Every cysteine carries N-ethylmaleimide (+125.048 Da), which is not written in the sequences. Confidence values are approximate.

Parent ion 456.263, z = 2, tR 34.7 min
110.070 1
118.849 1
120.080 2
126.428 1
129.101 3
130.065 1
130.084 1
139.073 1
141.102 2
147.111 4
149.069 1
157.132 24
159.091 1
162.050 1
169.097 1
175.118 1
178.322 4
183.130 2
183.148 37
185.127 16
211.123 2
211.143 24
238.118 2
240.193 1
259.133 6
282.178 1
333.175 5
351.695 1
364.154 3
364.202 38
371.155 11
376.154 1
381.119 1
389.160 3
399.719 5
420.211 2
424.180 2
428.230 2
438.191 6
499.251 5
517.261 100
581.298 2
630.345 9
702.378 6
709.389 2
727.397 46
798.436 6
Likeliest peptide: IAPLPSADK (prob. 0.99)
Modifications: none
Formula: C41H70N10O13
Calculated mass: 910.5124 Da
Cleavages seen: 7 of 8
Neutral mass: 910.511 Da
Stretches of unproven order: A7-D8
Identified fragments:
- 147.11: y1
- 333.18: y3
- 420.21: y4
- 517.26: y5
- 259.13: y5(2+)
- 630.35: y6
- 727.40: y7
- 364.20: y7(2+)
- 798.44: y8
- 399.72: y8(2+)
- 185.13: b2
- 282.18: b3
- 129.10: y1-H2O
- 130.08: y1-NH3
- 499.25: y5-H2O
- 709.39: y7-H2O
- 157.13: a2
- 141.10: int(AP-CO)
- 169.10: int(AP)
- 183.15: int(PL-CO)
- 211.14: int(PL)
- 371.16: int(PSAD)

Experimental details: Organisms in this study: Yarrowia lipolytica and Rhodotorula toruloides. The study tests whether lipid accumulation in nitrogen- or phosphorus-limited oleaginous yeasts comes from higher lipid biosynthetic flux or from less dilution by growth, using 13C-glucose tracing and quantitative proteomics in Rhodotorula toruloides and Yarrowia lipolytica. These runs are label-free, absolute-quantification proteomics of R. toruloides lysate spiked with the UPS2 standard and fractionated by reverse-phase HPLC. Recorded for this sample: strain: IFO0880; material: cells; method: label-free data-dependent acquisition, Orbitrap Fusion Lumos. Digested with trypsin. Acquired with HCD fragmentation.